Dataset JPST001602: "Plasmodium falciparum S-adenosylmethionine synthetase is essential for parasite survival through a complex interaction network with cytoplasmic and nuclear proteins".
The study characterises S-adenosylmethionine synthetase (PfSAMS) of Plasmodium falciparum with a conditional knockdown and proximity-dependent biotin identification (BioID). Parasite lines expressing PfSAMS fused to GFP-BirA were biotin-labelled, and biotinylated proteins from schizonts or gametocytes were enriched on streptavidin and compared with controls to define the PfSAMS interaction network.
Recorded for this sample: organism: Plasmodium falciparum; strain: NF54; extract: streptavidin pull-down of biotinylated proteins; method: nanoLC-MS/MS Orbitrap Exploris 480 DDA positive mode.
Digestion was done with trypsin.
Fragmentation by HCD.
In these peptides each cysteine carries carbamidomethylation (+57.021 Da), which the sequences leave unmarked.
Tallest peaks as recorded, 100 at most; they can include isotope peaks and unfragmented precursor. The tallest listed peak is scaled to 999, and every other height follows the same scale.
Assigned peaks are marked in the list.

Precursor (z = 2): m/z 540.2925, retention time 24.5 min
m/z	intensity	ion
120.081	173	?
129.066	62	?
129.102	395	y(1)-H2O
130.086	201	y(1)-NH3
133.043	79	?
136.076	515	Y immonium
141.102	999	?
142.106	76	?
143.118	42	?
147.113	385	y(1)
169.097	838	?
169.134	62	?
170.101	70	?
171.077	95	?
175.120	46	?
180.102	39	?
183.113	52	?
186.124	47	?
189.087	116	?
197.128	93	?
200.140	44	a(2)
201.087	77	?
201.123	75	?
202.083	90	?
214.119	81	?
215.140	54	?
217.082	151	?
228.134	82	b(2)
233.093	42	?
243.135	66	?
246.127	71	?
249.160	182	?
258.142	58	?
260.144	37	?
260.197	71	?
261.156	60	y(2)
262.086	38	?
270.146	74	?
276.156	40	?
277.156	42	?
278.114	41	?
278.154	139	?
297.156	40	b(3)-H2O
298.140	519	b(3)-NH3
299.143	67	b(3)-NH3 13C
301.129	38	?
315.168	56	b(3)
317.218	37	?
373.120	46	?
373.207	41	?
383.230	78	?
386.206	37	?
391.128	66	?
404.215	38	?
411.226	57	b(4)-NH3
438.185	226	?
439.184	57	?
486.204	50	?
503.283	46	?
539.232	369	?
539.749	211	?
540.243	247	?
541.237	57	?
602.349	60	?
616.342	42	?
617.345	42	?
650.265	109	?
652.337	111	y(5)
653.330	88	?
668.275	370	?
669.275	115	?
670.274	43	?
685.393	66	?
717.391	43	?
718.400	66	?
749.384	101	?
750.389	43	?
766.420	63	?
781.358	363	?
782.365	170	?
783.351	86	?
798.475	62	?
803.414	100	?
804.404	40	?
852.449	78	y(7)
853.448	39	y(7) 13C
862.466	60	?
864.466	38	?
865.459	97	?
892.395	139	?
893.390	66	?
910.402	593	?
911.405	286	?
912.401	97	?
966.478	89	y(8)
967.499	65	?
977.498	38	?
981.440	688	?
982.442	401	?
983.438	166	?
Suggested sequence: INSIYDLNK [0.99]
Share of listed intensity explained: 20% | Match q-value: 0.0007